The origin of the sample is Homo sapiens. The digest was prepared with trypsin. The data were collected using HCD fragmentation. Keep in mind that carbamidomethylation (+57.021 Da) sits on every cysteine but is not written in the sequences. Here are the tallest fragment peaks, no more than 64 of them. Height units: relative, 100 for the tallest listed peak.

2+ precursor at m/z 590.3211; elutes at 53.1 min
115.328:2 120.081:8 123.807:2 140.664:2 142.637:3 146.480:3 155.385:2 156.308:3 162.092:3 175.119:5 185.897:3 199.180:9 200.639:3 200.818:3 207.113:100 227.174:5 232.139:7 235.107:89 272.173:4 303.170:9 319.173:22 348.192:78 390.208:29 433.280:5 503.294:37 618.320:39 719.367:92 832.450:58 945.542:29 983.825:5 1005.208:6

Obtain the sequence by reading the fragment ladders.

The precursor appears at m/z 590.3211 with charge 2+; its neutral mass is 1178.628 Da.

Here is the y series, read from the C-terminus and starting from water plus a proton (19.018):
y1 175.119: +156.101 = R
y2 232.139: +57.020 = G
y3 319.173: +87.034 = S
y4 390.208: +71.035 = A
y5 503.294: +113.086 = L/I
y6 618.320: +115.026 = D
y7 719.367: +101.047 = T
y8 832.450: +113.083 = L/I
y9 945.542: +113.092 = L/I
What is left from the last y ion to MH+: 234.09 = a mass that would fit A + Y, or F + S, or H + P

The b ions, taken from the N-terminus, build up from a proton (1.007):
b2 235.107: +234.100 = a mass that would fit A + Y, or F + S, or H + P
b3 348.192: +113.085 = L/I

Sequence with mass gaps: [234.100 Da]LLTDLASGR. L stands for leucine or isoleucine, which have the same mass.

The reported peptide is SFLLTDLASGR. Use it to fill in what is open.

- SF: calculated 234.100, observed 234.100
Peptide mass: 1178.630 Da (calculated).

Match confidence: 99%
Annotated peaks: Imm-F 120.081; y1 175.119; int. LL-CO 199.180; a2 207.113; int. LL 227.174; y2 232.139; b2 235.107; y3 319.173; b3 348.192; y4 390.208; y5 503.294; y6 618.320; y7 719.367; y8 832.450; y9 945.542